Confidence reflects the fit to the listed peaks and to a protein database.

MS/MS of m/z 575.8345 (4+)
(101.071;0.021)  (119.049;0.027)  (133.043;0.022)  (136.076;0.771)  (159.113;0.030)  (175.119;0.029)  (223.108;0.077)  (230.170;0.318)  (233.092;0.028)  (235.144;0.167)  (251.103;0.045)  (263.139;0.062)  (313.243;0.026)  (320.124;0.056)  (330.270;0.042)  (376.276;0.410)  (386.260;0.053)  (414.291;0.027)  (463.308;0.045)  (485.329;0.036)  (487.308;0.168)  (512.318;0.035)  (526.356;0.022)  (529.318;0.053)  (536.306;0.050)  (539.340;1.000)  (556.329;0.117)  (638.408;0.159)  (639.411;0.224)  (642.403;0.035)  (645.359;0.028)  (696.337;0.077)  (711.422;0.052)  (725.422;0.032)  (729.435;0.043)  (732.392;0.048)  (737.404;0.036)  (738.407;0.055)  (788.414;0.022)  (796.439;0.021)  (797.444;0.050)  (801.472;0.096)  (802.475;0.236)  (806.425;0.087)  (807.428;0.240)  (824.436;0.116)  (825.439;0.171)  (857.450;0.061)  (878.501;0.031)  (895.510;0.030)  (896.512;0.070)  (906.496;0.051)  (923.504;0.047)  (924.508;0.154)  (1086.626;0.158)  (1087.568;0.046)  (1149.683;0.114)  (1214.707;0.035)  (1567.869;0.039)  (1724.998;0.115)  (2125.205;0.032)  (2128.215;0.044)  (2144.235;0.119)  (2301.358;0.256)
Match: (tmt)-AIAC(cam)SLQIK(tmt)PC(cam)HSK(tmt) 90%
Elemental formula: C92[13C]12H177N24[15N]3O26S2 | Mass error: -1.1 ppm | Intensity explained: 17% | Organism: Homo sapiens
Fragment ions:
(101.071;0.021) [Q immonium]  (119.049;0.027) [none]  (133.043;0.022) [C(cam) immonium]  (136.076;0.771) [none]  (159.113;0.030) [none]  (175.119;0.029) [none]  (223.108;0.077) [none]  (230.170;0.318) [cleaved tag]  (233.092;0.028) [none]  (235.144;0.167) [none]  (251.103;0.045) [none]  (263.139;0.062) [none]  (313.243;0.026) [none]  (320.124;0.056) [none]  (330.270;0.042) [none]  (376.276;0.410) [y(1)]  (386.260;0.053) [none]  (414.291;0.027) [b(2)]  (463.308;0.045) [y(2)]  (485.329;0.036) [b(3)]  (487.308;0.168) [none]  (512.318;0.035) [none]  (526.356;0.022) [none]  (529.318;0.053) [none]  (536.306;0.050) [none]  (539.340;1.000) [none]  (556.329;0.117) [none]  (638.408;0.159) [none]  (639.411;0.224) [none]  (642.403;0.035) [none]  (645.359;0.028) [b(4)]  (696.337;0.077) [none]  (711.422;0.052) [none]  (725.422;0.032) [none]  (729.435;0.043) [none]  (732.392;0.048) [b(5)]  (737.404;0.036) [none]  (738.407;0.055) [none]  (788.414;0.022) [none]  (796.439;0.021) [none]  (797.444;0.050) [none]  (801.472;0.096) [none]  (802.475;0.236) [none]  (806.425;0.087) [none]  (807.428;0.240) [none]  (824.436;0.116) [none]  (825.439;0.171) [none]  (857.450;0.061) [y(5)]  (878.501;0.031) [none]  (895.510;0.030) [none]  (896.512;0.070) [none]  (906.496;0.051) [none]  (923.504;0.047) [none]  (924.508;0.154) [none]  (1086.626;0.158) [b(8)]  (1087.568;0.046) [none]  (1149.683;0.114) [none]  (1214.707;0.035) [y(6)]  (1567.869;0.039) [none]  (1724.998;0.115) [none]  (2125.205;0.032) [none]  (2128.215;0.044) [none]  (2144.235;0.119) [none]  (2301.358;0.256) [none]

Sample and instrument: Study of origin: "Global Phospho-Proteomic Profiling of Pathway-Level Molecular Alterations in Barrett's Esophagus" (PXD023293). The sample originates from Homo sapiens. Sample conditions: material: esophageal biopsy; multiplexed: Barrett's esophagus, paired adjacent normal and non-Barrett's control biopsies. The sample was digested using trypsin. The mass spectrometer used for acquisition was Q Exactive HF-X. Fragments with a clear isotope pattern were recalculated as singly charged ions.